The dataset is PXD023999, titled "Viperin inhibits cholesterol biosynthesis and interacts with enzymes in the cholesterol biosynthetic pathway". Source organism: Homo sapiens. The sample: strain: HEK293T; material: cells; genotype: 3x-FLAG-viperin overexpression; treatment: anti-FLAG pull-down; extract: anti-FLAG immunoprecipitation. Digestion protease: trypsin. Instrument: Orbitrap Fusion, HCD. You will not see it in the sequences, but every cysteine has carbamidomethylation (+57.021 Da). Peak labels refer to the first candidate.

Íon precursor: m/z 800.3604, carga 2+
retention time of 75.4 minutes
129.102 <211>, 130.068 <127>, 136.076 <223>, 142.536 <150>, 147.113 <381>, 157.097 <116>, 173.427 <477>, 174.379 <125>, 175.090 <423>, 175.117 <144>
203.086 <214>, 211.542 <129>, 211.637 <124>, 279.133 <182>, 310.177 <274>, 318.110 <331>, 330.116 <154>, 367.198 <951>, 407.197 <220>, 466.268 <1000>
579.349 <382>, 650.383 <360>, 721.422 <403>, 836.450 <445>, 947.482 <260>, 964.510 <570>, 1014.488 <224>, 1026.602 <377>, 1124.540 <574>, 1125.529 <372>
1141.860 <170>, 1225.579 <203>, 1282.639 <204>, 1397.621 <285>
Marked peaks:
y1: 147.113
y2: 310.177
y3: 367.198
y4: 466.268
y5: 579.349
y6: 650.383
y7: 721.422
y8: 836.450
y9: 964.510
y10: 1124.540
y11: 1225.579
y13: 1397.621
b2: 203.086
b3: 318.110
y1-H2O: 129.102
y9-NH3: 947.482
a2: 175.090
int VG: 157.097
imm. Y: 136.076
Ranked matches:
1. MADGTCQDAAIVGYK (0.99)
Elemental formula: C66H106N18O24S2; Mass error: -0.4 ppm; Matched intensity: 71%; Taxon: Homo sapiens; Residues the ladder does not order: M1-A2